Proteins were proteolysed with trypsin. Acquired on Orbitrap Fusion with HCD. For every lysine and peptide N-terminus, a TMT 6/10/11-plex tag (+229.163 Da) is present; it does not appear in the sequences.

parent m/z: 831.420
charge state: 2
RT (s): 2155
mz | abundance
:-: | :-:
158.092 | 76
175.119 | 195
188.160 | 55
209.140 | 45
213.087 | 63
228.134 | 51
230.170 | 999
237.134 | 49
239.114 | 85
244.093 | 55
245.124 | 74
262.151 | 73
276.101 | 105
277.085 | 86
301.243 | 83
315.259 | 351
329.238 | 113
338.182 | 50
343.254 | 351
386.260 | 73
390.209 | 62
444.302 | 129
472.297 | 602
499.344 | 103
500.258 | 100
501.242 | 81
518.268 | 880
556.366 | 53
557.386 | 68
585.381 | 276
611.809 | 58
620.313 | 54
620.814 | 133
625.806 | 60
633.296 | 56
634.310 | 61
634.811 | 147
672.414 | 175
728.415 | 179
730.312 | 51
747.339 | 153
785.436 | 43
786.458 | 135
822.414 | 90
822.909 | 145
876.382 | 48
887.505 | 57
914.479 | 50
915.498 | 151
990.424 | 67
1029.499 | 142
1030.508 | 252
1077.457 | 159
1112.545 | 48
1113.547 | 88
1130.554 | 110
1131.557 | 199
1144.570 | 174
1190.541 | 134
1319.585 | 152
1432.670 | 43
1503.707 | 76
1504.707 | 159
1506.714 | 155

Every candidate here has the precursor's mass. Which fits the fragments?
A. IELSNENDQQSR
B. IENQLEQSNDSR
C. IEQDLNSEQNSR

A: IELSNENDQQSR.

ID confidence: high
Peak labels:
| m/z | ion |
|---|---|
| 175.119 | y1 |
| 262.151 | y2 |
| 390.209 | y3 |
| 518.268 | y4 |
| 633.296 | y5 |
| 747.339 | y6 |
| 876.382 | y7 |
| 990.424 | y8 |
| 1077.457 | y9 |
| 1190.541 | y10 |
| 1319.585 | y11 |
| 343.254 | b1 |
| 472.297 | b2 |
| 585.381 | b3 |
| 672.414 | b4 |
| 786.458 | b5 |
| 915.498 | b6 |
| 1144.570 | b8 |
| 158.092 | y1-NH3 |
| 245.124 | y2-NH3 |
| 500.258 | y4-H2O |
| 501.242 | y4-NH3 |
| 730.312 | y6-NH3 |
| 315.259 | a1 |
| 444.302 | a2 |
| 557.386 | a3 |
| 887.505 | a6 |
| 822.414 | parent-H2O++ |
| 822.909 | parent-NH3++ |
| 244.093 | int NE |
| 230.170 | cleaved tag |